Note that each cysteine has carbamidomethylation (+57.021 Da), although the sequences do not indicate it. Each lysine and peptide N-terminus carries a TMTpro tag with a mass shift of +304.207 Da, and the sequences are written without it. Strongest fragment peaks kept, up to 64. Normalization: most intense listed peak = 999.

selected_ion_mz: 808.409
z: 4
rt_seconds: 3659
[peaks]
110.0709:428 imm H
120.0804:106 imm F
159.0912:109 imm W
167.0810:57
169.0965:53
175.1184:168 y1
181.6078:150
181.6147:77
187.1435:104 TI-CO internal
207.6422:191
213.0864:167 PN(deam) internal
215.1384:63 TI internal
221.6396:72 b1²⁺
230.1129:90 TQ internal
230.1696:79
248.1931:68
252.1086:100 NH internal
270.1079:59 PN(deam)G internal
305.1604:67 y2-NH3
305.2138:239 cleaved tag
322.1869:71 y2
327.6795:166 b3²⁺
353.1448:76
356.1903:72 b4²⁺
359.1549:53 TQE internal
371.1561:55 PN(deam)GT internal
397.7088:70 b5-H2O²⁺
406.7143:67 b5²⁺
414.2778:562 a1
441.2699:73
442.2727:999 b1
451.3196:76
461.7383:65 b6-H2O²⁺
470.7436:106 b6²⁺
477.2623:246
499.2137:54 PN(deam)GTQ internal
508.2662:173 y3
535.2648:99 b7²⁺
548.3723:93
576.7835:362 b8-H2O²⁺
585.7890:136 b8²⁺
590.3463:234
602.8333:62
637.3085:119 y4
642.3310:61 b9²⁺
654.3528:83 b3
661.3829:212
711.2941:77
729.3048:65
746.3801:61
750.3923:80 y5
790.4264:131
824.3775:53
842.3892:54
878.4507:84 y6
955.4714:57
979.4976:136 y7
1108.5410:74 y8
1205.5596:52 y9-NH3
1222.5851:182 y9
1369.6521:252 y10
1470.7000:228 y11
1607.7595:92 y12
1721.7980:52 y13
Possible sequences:
- HPN(deam)GTQETILLNHTFNETQIEWFR (confident)
Matched intensity: 74%
Cleavages seen: 21 of 23
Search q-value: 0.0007
From protein: Aconitate hydratase, mitochondrial (ACO2, Q99798)
Protein's organism: Homo sapiens
Neutral mass: 3229.607 Da

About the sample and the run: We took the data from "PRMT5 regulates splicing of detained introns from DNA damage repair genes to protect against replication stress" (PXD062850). The specimen is from Homo sapiens. Cleaved with trypsin. Setup: Orbitrap Eclipse, HCD.